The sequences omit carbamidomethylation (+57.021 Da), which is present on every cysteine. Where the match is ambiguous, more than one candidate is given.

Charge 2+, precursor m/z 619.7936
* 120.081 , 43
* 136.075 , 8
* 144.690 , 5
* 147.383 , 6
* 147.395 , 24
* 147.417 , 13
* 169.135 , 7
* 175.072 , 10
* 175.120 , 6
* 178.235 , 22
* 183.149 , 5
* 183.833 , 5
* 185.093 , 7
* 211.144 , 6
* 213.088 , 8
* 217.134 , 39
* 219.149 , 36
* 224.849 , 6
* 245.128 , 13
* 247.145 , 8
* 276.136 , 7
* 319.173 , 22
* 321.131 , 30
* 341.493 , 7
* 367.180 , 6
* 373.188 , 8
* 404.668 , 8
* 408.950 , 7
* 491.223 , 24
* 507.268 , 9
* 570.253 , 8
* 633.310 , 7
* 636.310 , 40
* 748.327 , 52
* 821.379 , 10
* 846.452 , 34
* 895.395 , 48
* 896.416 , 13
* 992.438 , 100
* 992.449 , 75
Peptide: VFPFQEGDSGR (confidence 99%)
Elemental formula: C55H79N15O18 | Calculated monoisotopic mass: 1237.5728 Da | Precursor mass error: -0.1 ppm | Matched intensity: 52% | Backbone bonds with an ion: 7 of 10 | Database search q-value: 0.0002 | Precursor neutral mass: 1237.573 Da | Stretches of unproven order: Q5-E6, G7-D8, S9-G10
Peak annotations:
mz,ion
175.120,y1
319.173,y3
491.223,y5
748.327,y7
895.395,y8
992.438,y9
570.253,y10²⁺
247.145,b2
219.149,a2
217.134,FP-CO internal
245.128,FP internal
276.136,FQ internal
373.188,PFQ internal
120.081,imm. F

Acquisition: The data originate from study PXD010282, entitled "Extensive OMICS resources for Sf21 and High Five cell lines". Organisms in this study: Spodoptera frugiperda and Trichoplusia ni. Recorded for this sample: strain: High Five; material: cells; extract: tryptic peptides, high pH reversed-phase prefractionated; method: MaxQuant Andromeda peak list, HCD FTMS. Proteolysis: trypsin. Charge deconvolution was applied to those fragments whose charge was readable.